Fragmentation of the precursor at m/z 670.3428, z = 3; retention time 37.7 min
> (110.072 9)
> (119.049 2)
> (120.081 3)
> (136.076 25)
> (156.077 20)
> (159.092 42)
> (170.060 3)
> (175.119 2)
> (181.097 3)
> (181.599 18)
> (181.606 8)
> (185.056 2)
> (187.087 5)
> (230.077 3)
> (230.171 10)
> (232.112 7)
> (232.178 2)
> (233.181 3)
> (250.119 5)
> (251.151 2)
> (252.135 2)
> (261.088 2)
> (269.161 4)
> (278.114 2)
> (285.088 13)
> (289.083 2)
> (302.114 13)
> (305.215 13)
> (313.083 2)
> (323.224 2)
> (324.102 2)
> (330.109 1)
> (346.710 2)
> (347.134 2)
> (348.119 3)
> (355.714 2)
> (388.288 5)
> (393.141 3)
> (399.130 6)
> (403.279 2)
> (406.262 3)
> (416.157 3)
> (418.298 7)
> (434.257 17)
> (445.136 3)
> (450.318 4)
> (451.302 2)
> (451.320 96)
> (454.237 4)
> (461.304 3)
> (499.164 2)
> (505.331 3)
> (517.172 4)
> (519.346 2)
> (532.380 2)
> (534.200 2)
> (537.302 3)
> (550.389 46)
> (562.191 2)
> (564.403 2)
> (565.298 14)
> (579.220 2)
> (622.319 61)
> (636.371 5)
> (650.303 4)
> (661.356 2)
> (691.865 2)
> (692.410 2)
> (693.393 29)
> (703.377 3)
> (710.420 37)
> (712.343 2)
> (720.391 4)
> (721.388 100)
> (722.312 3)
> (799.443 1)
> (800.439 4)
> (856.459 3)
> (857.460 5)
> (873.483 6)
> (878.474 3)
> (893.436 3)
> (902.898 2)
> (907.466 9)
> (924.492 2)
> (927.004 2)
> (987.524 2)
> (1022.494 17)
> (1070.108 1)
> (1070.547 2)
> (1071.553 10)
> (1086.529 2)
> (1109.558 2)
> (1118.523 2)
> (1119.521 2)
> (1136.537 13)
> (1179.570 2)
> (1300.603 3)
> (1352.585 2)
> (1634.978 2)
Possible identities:
  [TMTpro]-EMGVWDNYC[Carbamidomethyl]VK[TMTpro] [99%]
Modified residues: a TMTpro tag on the N-terminus, carbamidomethylation on C9 and a TMTpro tag on K11
Formula: C77[13C]14H139N17[15N]4O25S2
Mass error: +1.1 ppm
Bonds covered: 10 of 10
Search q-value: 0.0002
Source protein: T-complex protein 1 subunit zeta (Cct6a, P80317)
Species: Mus musculus
Precursor neutral mass: 2008.007 Da
Assignments: imm(Y) 136.08; imm(W) 159.09; int(DN) 230.08; int(NY-CO) 250.12; int(NY) 278.11; int(WD) 302.11; cleaved tag 305.22; int(YC[Carbamidomethyl]) 324.10; y3^2 355.71; int(DNY) 393.14; a1 406.26; int(WDN) 416.16; b1 434.26; y1 451.32; y2-H2O 532.38; a2 537.30; y2 550.39; b2 565.30; int(WDNY) 579.22; b3 622.32; y3-H2O 692.41; y3-NH3 693.39; b4-H2O 703.38; y3 710.42; b4 721.39; y4-NH3 856.46; y4 873.48; b5 907.47; y5 987.52; b6 1022.49; b7-H2O 1118.52; b7-H2O+i 1119.52; b7 1136.54

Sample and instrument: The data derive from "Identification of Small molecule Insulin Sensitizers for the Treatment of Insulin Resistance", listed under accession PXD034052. Origin (species): Mus musculus. The sample: multiplex: pooled TMTpro-16plex channels of mixed experimental conditions. Protease for the digest: trypsin. Setup: Orbitrap Eclipse, HCD.